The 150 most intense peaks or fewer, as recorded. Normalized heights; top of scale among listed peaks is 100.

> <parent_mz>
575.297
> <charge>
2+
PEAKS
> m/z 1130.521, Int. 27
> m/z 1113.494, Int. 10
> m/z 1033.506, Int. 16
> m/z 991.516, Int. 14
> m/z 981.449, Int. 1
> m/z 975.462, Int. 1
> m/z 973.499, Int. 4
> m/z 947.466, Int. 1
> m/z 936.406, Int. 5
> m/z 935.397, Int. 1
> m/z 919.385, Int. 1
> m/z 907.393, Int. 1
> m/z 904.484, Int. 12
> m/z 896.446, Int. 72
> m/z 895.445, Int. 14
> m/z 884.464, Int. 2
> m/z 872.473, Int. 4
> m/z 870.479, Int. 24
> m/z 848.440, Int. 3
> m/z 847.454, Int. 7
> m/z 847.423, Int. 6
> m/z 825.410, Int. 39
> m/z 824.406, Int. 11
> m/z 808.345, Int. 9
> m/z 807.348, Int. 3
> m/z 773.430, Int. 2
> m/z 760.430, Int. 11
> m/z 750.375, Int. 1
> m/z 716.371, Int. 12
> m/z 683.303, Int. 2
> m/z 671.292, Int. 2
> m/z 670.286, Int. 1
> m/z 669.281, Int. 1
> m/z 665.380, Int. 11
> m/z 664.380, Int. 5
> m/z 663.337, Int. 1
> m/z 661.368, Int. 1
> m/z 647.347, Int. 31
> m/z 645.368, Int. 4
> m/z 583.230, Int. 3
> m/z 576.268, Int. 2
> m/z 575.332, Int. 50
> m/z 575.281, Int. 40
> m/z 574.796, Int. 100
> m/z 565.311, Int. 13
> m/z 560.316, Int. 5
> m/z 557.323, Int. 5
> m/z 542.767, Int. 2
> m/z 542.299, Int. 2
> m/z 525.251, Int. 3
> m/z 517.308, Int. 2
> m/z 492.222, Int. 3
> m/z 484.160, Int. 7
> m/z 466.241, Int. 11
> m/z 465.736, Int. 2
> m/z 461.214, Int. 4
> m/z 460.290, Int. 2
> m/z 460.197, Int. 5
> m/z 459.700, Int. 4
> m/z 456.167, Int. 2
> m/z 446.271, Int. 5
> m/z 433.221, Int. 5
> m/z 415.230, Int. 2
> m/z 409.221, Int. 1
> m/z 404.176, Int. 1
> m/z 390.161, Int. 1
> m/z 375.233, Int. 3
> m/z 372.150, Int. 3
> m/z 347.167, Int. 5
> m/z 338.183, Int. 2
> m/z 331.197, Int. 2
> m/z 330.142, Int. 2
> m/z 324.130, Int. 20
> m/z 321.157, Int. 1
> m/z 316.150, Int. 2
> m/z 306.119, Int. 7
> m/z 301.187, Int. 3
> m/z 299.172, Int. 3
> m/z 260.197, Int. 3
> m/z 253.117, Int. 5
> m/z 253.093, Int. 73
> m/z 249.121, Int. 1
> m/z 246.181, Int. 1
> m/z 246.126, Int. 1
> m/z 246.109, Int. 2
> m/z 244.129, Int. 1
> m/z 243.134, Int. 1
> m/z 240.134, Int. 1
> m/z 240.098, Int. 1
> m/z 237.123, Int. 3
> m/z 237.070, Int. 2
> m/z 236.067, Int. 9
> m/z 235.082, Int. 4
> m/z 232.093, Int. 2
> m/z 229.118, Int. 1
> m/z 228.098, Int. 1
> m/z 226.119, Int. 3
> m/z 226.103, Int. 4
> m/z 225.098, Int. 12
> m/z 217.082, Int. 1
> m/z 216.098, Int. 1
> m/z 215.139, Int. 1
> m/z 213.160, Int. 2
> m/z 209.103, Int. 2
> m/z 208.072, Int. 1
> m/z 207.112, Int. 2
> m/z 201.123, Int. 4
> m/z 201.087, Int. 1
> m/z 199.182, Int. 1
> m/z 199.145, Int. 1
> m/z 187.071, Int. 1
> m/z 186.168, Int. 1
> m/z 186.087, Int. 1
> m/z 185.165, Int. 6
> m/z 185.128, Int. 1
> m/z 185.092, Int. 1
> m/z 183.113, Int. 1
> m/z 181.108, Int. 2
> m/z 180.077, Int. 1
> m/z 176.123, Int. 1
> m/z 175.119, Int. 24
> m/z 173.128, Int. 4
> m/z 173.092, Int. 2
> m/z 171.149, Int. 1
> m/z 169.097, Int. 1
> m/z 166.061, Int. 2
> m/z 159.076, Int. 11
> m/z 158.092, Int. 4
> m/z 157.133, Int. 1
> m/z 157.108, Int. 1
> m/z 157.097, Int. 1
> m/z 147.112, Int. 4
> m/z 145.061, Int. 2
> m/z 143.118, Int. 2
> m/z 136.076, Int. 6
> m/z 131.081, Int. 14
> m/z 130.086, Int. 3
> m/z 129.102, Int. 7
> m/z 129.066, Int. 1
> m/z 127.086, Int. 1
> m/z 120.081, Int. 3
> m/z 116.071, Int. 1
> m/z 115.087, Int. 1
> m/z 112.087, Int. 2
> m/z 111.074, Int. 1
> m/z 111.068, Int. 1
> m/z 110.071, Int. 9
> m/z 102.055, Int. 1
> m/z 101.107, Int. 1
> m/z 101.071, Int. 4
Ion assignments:
ion	m/z
y1	175.12
y3	375.23
y4	446.27
y5	560.32
y6	647.35
y7	760.43
y9	904.48
y10	991.52
b2	159.08
b3	246.11
b5	390.16
y1-H2O	157.11
y1-NH3	158.09
y5-H2O	542.30
y8-H2O²⁺	415.23
y10-H2O	973.50
b3-H2O	228.10
b5-H2O	372.15
a2	131.08
int. ASG	216.10
int. SGS	232.09
R-NH3 immonium	112.09
y1+i	176.12
Suggested sequence: SASGSISNASLR
Certainty: very strong, 99%
Also possible: none
Mods: none
Chemical formula: C45H80N16O19
Share of listed intensity explained: 16%
Backbone bonds with an ion: 8 of 11
Measured neutral mass: 1148.579 Da
Termini: one end was not made by the enzyme

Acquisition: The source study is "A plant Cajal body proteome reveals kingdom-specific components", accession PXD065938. The sample comes from Nicotiana benthamiana. Conditions of this sample: material: leaf nuclear fractions and isolated Cajal bodies; extract: fluorescence-activated sorted nuclei and particles, crosslink reversed; method: label-free, Orbitrap Exploris 480, top20 HCD; pooled peak list. Digested with trypsin. Note that fragments of known charge are reported as if singly charged.